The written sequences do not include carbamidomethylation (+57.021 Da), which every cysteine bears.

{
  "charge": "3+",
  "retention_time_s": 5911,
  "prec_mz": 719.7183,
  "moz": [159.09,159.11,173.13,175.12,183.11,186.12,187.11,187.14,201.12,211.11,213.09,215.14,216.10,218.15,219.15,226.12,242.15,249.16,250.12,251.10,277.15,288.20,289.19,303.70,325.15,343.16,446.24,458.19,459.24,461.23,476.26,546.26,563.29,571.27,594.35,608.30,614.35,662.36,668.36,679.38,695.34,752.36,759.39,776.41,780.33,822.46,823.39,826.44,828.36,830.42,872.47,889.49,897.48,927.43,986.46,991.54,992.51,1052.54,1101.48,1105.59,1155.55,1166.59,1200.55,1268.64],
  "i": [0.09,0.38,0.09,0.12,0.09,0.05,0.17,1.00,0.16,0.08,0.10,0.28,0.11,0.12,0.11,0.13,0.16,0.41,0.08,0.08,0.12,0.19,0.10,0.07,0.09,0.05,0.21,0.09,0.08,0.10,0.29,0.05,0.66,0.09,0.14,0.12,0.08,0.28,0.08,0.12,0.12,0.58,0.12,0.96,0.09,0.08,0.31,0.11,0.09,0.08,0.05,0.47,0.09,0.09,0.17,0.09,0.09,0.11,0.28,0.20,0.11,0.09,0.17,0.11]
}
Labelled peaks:
175.12: y1 +R
476.26: y4 +PFG
563.29: y5 +S
662.36: y6 +V
776.41: y7 +N
889.49: y8 +L
1052.54: y9 +Y
1166.59: y10 +N
277.15: b2 +YI
991.54: b9
1105.59: b10 +N
1268.64: b11 +Y
459.24: y4-NH3
546.26: y5-NH3
759.39: y7-NH3
872.47: y8-NH3
249.16: a2
Peptide: YIGKDSILTNYLNVSPFGR (confidence 99%)
Intensity explained: 37%
From protein: Penicillin-binding protein PBP1B (pbp1b, A0AAX1K2I8)
Protein positions: 207-225
Species: Streptococcus mutans
Measured neutral mass: 2156.133 Da

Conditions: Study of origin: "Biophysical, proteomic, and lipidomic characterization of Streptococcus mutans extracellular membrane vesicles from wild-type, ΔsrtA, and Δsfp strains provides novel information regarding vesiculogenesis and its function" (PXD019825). organism=Streptococcus mutans serotype C. Sample details: material: cytoplasmic membrane; medium: Terleckyj defined medium; genotype: srtA deletion. The digestion used trypsin. Instrument for these spectra: Q Exactive HF.